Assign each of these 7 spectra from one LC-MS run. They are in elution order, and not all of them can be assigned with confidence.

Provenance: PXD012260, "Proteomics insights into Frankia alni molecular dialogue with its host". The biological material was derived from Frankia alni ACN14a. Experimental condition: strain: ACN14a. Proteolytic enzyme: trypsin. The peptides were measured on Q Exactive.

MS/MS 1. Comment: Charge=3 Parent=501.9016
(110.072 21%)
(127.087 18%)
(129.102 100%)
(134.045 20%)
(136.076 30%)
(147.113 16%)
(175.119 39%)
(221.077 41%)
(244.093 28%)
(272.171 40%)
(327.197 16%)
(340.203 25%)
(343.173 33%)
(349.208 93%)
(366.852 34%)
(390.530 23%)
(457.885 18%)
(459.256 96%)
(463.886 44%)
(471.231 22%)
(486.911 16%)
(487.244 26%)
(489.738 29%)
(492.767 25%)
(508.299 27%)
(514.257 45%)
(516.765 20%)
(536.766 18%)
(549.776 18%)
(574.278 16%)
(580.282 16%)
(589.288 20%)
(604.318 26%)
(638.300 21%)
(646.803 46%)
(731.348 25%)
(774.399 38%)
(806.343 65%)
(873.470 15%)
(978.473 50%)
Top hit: GGPN[Deamidated]GAAPQRPHAASD
Confidence: fair
Observed mass: 1502.683 Da
Matched peaks: 110.072 = H immonium; 134.045 = y1; 221.077 = y2; 463.886 = y14^3+; 489.738 = y9^2+; 580.282 = y12-18^2+; 589.288 = y12^2+; 646.803 = y13^2+; 978.473 = y9

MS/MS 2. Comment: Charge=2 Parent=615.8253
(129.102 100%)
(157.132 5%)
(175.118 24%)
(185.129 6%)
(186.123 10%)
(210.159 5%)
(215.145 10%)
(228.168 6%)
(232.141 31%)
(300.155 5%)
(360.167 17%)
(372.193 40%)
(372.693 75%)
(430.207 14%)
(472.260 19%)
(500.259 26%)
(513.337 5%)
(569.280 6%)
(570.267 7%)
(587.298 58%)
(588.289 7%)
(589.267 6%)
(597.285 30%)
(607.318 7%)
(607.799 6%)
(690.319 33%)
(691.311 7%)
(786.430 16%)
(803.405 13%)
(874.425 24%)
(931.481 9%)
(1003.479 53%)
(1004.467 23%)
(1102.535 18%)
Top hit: KVEAITGQGN[Deamidated]GR
Confidence: good
PTMs: deamidation on N10 | Bonds covered: 8 of 11 | Observed mass: 1229.636 Da | Order not fixed by the main ion series: G7-N10
Matched peaks: 175.118 = y1; 210.159 = b2-18; 228.168 = b2; 232.141 = y2; 300.155 = int(VEA); 500.259 = b10^2+; 589.267 = y6; 607.318 = p-17^2+; 690.319 = y7; 803.405 = y8; 874.425 = y9; 1003.479 = y10; 1102.535 = y11

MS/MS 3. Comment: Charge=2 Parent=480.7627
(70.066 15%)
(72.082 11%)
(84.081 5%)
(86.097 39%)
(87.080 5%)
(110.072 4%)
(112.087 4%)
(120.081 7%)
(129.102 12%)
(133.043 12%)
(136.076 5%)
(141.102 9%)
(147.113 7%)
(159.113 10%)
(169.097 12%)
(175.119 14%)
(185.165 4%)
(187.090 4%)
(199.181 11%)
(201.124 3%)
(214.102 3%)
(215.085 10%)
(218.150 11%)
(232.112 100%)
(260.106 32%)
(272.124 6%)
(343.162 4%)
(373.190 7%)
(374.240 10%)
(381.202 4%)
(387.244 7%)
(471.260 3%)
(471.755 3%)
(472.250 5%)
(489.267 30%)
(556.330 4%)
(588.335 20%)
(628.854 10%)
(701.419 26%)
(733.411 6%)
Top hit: C[Carbamidomethyl]VIVN[Deamidated]GVAK
Confidence: firm
PTMs: carbamidomethylation on C1 and deamidation on N5 | Bonds covered: 6 of 8 | Observed mass: 959.511 Da | Order not fixed by the main ion series: C1-V2, G6-V7
Matched peaks: 72.082 = V immonium; 84.081 = K-17 immonium; 86.097 = L/I immonium; 129.102 = y1-18; 133.043 = a1; 147.113 = y1; 201.124 = y2-17; 218.150 = y2; 232.112 = a2; 260.106 = b2; 272.124 = int(VN[Deamidated]G); 343.162 = int(N[Deamidated]GVA); 373.190 = b3; 374.240 = y4; 471.755 = p-18^2+; 489.267 = y5; 588.335 = y6; 701.419 = y7

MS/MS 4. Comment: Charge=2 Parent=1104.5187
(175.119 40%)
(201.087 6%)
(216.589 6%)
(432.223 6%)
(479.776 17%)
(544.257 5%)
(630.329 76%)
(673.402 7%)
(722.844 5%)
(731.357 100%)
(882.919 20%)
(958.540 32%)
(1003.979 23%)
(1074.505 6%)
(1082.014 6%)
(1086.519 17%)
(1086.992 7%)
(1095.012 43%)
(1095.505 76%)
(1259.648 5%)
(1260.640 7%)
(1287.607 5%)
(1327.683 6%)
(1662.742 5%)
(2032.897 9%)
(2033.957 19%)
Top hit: AEIETSDSDWDREKLQER via the M+1 peak
Confidence: firm
PTMs: none | Bonds covered: 10 of 17 | Observed mass: 2207.023 Da (M+1 peak) | Order not fixed by the main ion series: A1-E2, I3-E4, S6-D7, S8-D9, W10-D11, R12-E13, Q16-E17
Matched peaks: 175.119 = y1; 201.087 = b2; 432.223 = y3; 544.257 = b5; 630.329 = y9^2+; 673.402 = y5; 722.844 = y11-17^2+; 731.357 = y11^2+; 882.919 = y14^2+; 958.540 = y7; 1003.979 = y16^2+; 1095.012 = p-18^2+; 1095.505 = p-17^2+; 1259.648 = y9; 1662.742 = b14; 2032.897 = b17

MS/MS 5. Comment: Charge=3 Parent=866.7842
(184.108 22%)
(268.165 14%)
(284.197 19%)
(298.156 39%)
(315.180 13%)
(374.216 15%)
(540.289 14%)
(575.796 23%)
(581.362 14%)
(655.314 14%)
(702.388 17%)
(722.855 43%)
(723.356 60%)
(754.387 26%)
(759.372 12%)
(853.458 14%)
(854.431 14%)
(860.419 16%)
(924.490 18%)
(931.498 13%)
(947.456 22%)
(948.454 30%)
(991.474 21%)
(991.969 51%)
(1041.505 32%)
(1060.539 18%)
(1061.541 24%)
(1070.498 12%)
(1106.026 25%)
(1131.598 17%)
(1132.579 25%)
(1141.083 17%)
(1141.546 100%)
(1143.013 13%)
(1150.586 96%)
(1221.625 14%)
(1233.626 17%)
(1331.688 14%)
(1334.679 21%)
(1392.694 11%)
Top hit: NPPAVTVIVGGAEGNAPEAVVDEVHR via the M+1 peak
Confidence: good
PTMs: none | Bonds covered: 8 of 25 | Observed mass: 2597.331 Da (M+1 peak) | Order not fixed by the main ion series: N1-E13, G14-N15, P17-E18, E23-R26
Matched peaks: 184.108 = a2; 268.165 = int(PAV); 540.289 = y4; 575.796 = y10^2+; 581.362 = int(PAVTVI); 655.314 = y5; 754.387 = y6; 853.458 = y7; 924.490 = y8; 1132.579 = y10-18; 1150.586 = y10; 1221.625 = y11; 1233.626 = y25-17^2+; 1392.694 = y13

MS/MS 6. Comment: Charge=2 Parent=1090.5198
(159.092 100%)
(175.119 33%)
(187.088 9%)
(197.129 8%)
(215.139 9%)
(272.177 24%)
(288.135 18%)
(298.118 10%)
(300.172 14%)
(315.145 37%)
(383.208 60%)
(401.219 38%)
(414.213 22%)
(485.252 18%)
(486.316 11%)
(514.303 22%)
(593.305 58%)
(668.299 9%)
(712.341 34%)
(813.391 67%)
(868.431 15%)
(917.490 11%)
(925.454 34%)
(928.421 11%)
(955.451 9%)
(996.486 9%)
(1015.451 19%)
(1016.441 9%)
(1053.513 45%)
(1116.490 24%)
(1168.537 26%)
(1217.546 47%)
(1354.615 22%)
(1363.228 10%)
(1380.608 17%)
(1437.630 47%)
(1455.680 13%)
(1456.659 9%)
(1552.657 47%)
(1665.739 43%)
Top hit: ITWILDGYTTSDGYPYSAR via the M+1 peak
Confidence: firm
PTMs: none | Bonds covered: 13 of 18 | Observed mass: 2179.025 Da (M+1 peak) | Order not fixed by the main ion series: I1-T2, G13-Y14, P15-A18
Matched peaks: 159.092 = W immonium; 175.119 = y1; 197.129 = b2-18; 215.139 = b2; 272.177 = int(WI-28); 288.135 = int(TW); 300.172 = int(WI); 383.208 = b3-18; 401.219 = b3; 514.303 = b4; 593.305 = y5; 813.391 = y7; 928.421 = y8; 1015.451 = y9; 1116.490 = y10; 1217.546 = y11; 1380.608 = y12; 1437.630 = y13; 1552.657 = y14; 1665.739 = y15

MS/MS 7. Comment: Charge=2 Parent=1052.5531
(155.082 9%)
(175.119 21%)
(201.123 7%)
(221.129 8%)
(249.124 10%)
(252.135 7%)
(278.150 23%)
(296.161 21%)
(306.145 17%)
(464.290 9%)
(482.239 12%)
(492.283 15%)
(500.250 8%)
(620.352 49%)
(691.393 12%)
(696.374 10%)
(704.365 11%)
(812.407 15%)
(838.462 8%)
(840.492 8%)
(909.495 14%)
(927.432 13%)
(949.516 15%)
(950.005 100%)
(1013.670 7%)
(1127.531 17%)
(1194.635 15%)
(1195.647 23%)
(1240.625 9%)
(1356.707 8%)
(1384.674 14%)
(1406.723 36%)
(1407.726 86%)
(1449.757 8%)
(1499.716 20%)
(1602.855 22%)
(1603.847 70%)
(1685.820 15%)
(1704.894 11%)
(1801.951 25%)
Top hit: FGPPTPVPDWVAFAPPGPPR via the M+2 peak
Confidence: good
PTMs: none | Bonds covered: 9 of 19 | Observed mass: 2103.092 Da (M+2 peak) | Order not fixed by the main ion series: F1-G2, P3-T5, P6-V7, P8-D9, W10-V11, P15-P19
Matched peaks: 175.119 = y1; 252.135 = int(GPP); 278.150 = int(PPT-18); 296.161 = int(PPT); 482.239 = b5-18; 492.283 = int(PPTPV); 500.250 = b5; 620.352 = y6; 691.393 = y7; 696.374 = b7; 838.462 = y8; 909.495 = y9; 949.516 = y18^2+; 1194.635 = y11; 1195.647 = y11 iso1; 1406.723 = y13; 1407.726 = y13 iso1; 1602.855 = y15; 1603.847 = y15 iso1